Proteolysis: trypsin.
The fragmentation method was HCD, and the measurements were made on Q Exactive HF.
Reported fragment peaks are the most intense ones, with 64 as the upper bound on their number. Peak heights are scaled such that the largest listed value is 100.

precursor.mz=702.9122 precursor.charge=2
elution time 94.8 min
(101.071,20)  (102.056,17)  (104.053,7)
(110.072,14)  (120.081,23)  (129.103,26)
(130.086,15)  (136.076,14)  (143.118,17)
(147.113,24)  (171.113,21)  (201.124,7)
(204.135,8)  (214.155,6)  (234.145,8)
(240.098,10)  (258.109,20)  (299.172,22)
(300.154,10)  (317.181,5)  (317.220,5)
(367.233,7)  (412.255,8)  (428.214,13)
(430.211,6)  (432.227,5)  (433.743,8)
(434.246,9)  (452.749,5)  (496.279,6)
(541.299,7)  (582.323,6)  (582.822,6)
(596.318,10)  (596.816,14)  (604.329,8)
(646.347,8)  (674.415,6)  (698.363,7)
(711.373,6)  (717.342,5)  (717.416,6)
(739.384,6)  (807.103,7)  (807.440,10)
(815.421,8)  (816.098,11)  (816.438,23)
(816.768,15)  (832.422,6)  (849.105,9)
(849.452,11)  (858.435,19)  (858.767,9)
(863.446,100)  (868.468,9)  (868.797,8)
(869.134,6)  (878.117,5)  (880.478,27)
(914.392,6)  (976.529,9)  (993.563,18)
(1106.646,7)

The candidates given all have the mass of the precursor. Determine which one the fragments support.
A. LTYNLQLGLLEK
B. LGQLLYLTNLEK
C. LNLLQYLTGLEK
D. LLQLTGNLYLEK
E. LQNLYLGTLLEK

B; LGQLLYLTNLEK. Matching b and y ions: 1 for A, 9 for B, 1 for C, 1 for D and 1 for E.

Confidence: 0.99
Labelled peaks:
147.113	y1 +K
604.329	y5
717.416	y6 +L
880.478	y7 +Y
993.563	y8 +L
1106.646	y9 +L
171.113	b2 +LG
299.172	b3 +Q
412.255	b4 +L
129.103	y1-H2O
130.086	y1-NH3
863.446	y7-NH3
432.227	y7-NH3^2+
976.529	y8-NH3
143.118	a2
101.071	immonium Q
102.056	immonium E
136.076	immonium Y